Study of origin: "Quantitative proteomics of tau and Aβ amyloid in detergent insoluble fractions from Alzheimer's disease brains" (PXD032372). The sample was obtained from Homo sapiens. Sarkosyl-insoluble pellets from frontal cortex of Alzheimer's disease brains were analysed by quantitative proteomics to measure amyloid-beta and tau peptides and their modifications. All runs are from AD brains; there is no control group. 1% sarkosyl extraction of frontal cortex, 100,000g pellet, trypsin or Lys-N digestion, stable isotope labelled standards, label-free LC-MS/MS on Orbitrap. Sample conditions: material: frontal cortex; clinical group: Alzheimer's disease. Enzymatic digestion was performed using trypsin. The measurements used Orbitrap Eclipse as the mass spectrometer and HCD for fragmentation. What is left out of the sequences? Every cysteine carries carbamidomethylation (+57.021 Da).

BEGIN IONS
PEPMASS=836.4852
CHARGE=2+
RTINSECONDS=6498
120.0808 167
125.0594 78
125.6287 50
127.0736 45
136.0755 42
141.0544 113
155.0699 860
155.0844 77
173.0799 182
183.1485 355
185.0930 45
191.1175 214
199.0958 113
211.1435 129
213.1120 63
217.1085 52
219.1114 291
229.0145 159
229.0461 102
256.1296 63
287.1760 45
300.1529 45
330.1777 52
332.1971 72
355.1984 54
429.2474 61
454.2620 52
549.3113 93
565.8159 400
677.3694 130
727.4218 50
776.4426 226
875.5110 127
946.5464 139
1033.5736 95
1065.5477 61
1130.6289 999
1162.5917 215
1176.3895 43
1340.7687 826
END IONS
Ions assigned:
Imm-F	120.0808
int IP-CO	183.1485
int PS	185.0930
a2	191.1175
int IP	211.1435
b2	219.1114
int PSA	256.1296
b3	332.1971
int PSAV	355.1984
b4	429.2474
int PSAVV	454.2620
y5	549.3113
y11 2+	565.8159
y6	677.3694
y14 2+	727.4218
y7	776.4426
y8	875.5110
y9	946.5464
y10	1033.5736
y11	1130.6289
y13	1340.7687
Peptide: AFIPLPSAVVQAVFGR (prob. 99%)
Modified residues: none
Mass error: +3.0 ppm
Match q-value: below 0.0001
Taxon: Homo sapiens
Observed mass: 1670.956 Da
Stretches of unproven order: A1-F2, A12-R16